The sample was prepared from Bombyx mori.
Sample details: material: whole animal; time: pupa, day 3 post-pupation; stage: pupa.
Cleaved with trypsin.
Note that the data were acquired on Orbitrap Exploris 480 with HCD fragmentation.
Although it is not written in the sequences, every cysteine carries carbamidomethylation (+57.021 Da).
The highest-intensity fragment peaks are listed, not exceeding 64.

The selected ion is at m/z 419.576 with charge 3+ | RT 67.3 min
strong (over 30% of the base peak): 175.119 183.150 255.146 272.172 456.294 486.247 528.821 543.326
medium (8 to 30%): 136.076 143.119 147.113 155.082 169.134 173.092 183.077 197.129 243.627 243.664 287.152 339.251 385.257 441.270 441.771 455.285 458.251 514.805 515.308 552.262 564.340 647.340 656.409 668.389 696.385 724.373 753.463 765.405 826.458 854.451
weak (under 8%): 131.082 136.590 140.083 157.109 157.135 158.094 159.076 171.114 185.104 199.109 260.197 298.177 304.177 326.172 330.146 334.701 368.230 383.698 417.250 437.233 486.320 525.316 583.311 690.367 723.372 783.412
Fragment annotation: y1+ = 175.119; y2+ = 272.172; y2++ = 136.590; y3+ = 385.257; y4+ = 456.294; y5+ = 543.326; y6+ = 656.409; y7+ = 753.463; y8++ = 455.285; y9++ = 528.821; y10++ = 564.340; y1-H2O+ = 157.109; y1-NH3+ = 158.094; y2-NH3+ = 255.146; y3-NH3+ = 368.230; y5-H2O+ = 525.316; b2-H2O+ = 183.077; b3-H2O+ = 330.146; b4-H2O+ = 486.247; b4-H2O++ = 243.627; b6-H2O+ = 696.385; b7-H2O+ = 783.412; b8-H2O+ = 854.451; a2+ = 173.092; int. SA-CO = 131.082; int. SA = 159.076; int. PIS = 298.177; int. FR = 304.177
Best match: EAFRPISALPR
ID confidence: high
Monoisotopic mass: 1255.7037 Da
Intensity explained: 62%